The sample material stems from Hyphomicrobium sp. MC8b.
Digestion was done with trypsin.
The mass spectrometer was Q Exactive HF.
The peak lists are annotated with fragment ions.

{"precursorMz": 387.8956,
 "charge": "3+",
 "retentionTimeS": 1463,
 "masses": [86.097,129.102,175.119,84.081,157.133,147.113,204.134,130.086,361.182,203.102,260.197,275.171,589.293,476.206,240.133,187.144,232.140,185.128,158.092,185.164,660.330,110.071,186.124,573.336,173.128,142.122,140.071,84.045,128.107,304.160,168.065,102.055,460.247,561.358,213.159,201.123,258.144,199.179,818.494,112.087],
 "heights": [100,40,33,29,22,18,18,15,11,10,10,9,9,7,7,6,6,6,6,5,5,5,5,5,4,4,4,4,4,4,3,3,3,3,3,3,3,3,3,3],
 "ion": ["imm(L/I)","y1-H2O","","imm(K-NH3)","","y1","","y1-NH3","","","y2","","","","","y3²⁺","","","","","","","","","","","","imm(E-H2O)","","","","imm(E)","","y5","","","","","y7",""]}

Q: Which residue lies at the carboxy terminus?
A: Lysine (K)

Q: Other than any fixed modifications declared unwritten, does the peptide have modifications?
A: No reportable modification.

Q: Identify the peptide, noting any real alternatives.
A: LTEKETSILK [99%]

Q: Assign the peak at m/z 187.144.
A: The peak at m/z 187.144 belongs to y3²⁺, i.e. the last 3 residues (ILK), charge 2+.